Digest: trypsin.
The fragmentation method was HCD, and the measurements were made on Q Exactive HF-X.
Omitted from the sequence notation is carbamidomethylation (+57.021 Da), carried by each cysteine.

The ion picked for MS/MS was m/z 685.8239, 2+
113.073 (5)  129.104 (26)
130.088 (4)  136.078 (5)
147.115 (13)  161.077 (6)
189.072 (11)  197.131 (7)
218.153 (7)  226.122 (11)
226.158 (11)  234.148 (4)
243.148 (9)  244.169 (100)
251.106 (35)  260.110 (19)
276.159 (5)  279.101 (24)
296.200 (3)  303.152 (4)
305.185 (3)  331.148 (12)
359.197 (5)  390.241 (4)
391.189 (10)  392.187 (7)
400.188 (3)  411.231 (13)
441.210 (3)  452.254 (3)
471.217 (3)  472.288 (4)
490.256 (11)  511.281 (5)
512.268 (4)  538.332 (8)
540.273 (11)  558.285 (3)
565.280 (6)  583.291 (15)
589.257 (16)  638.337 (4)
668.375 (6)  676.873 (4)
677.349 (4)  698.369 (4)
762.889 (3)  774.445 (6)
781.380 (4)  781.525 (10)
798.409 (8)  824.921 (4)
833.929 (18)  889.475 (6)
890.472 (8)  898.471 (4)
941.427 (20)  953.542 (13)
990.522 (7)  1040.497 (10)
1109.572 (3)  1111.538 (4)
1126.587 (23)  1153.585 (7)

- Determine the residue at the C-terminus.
  Lysine [K].

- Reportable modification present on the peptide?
  No modification to report.

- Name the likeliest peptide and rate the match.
  GMAAVCSNQFASK, 99%

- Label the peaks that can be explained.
  129.104 -> y_1-H2O, 130.088 -> y_1-NH3, 147.115 -> y_1, 161.077 -> a_2, 189.072 -> b_2, 234.148 -> y_2, 260.110 -> b_3, 303.152 -> a_4, 305.185 -> y_3, 331.148 -> b_4, 452.254 -> y_4, 471.217 -> y_8++, 941.427 -> y_8, 1040.497 -> y_9, 1111.538 -> y_10
Another precursor seems to contribute: SSNKGDPIVLDPK, charge 2, m/z 685.38; its peaks: 244.169 -> y_2, 359.197 -> y_3, 898.471 -> b_9, 953.542 -> y_9, 1126.587 -> b_11